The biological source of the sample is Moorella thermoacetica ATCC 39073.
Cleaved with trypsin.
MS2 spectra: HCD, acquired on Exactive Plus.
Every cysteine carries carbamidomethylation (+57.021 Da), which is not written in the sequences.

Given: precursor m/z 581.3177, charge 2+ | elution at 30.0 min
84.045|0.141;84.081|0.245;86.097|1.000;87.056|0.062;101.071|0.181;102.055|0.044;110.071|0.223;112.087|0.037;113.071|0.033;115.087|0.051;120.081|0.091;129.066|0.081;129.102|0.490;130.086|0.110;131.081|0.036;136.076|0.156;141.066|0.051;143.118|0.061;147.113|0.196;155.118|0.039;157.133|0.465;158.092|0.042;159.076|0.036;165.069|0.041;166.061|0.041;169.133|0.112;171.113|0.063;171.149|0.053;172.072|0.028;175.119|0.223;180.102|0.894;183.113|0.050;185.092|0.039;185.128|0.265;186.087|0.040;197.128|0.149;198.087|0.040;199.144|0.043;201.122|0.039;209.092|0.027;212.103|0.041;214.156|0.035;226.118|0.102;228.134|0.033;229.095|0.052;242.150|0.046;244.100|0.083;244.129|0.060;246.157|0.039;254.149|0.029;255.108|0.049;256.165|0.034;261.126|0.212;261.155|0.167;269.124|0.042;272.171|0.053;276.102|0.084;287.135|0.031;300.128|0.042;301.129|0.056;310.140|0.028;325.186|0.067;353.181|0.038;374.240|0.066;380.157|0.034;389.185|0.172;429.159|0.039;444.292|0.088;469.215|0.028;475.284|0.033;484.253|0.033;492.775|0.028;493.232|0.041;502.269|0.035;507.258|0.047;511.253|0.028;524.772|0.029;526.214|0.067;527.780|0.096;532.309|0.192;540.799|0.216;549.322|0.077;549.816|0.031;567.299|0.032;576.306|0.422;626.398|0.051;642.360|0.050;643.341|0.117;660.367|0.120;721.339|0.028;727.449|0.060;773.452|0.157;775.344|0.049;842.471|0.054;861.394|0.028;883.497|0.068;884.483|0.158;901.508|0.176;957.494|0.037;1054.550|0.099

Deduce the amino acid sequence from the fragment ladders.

Converting the precursor at m/z 581.3177 (2+) to neutral mass gives 1160.621 Da.

y series, reading in from the C-terminus, initial value water plus a proton (19.018):
y1 147.113: +128.095 = K
y2 261.155: +114.042 = N
y3 374.240: +113.085 = L/I
y4 475.284: +101.044 = T
y5 532.309: +57.025 = G
y6 660.367: +128.058 = Q
y7 773.452: +113.085 = L/I
y8 901.508: +128.056 = Q
Subtracting the last y ion from MH+: 260.12 = a mass that would fit L/I + M(+15.99), or P + Y

Take a proton (1.007) as the start and read the b series from the N-terminus:
b2 261.126: +260.119 = a mass that would fit L/I + M(+15.99), or P + Y
b3 389.185: +128.059 = Q
b4 502.269: +113.084 = L/I

These steps get as far as {260.119}QLQGTLNK, leaving the gaps open. Each L may be isoleucine.

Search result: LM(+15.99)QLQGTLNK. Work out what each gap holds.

The gap of 260.119 is LM(+15.99), calculated 260.119.
Total: 1160.622 Da calculated, 1160.621 Da from the precursor.

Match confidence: firm
Peak identities: 147.113 (y1); 261.155 (y2); 374.240 (y3); 475.284 (y4); 532.309 (y5); 660.367 (y6); 773.452 (y7); 901.508 (y8); 524.772 (y9(2+)); 261.126 (b2); 389.185 (b3); 502.269 (b4); 129.102 (y1-H2O); 130.086 (y1-NH3); 244.129 (y2-NH3); 642.360 (y6-H2O); 643.341 (y6-NH3); 883.497 (y8-H2O); 884.483 (y8-NH3); 492.775 (y9-CH4SO(2+)); 197.128 (b2-CH4SO); 325.186 (b3-CH4SO); 484.253 (b4-H2O); 549.322 (prec-CH4SO(2+)); 269.124 (int. QGT-H2O); 287.135 (int. QGT); 84.045 (immonium Q-NH3); 84.081 (immonium K-NH3); 86.097 (immonium L/I); 87.056 (immonium N); 101.071 (immonium Q)